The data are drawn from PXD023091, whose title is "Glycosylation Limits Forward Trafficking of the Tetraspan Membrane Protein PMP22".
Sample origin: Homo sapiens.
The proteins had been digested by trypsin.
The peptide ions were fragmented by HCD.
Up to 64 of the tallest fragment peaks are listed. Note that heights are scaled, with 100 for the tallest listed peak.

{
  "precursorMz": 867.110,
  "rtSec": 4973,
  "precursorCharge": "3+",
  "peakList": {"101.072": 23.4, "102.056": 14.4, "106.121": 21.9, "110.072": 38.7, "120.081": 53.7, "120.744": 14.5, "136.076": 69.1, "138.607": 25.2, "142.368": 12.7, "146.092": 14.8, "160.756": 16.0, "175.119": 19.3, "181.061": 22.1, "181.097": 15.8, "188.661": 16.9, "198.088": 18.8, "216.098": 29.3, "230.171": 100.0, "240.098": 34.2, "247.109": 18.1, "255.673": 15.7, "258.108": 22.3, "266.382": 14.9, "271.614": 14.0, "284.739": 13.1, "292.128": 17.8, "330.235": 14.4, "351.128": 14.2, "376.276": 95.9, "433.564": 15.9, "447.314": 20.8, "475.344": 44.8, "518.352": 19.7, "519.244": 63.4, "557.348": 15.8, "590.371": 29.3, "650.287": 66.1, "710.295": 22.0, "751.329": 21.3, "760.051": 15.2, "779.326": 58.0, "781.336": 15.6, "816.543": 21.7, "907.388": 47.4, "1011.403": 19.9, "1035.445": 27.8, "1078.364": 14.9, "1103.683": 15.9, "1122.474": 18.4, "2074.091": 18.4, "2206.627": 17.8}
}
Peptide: (tmt)-C(cam)EMEQQSQEYQILLDVK(tmt)
Est. probability: 0.99
Modified residues: a TMT 6/10/11-plex tag on the N-terminus, carbamidomethylation on C1 and a TMT 6/10/11-plex tag on K17
Formula: C106[13C]8H185N25[15N]2O37S2
Monoisotopic mass: 2598.3075 Da
Cleavages seen: 10 of 16
From protein: Keratin, type I cytoskeletal 16 (KRT16, P08779)
Position in protein: 391-407
Ions assigned: 376.276 (y1) | 475.344 (y2) | 590.371 (y3) | 816.543 (y5) | 519.244 (b2) | 650.287 (b3) | 779.326 (b4) | 907.388 (b5) | 1035.445 (b6) | 1122.474 (b7) | 751.329 (a4) | 101.072 (Imm-Q) | 102.056 (Imm-E) | 136.076 (Imm-Y) | 230.171 (cleaved tag)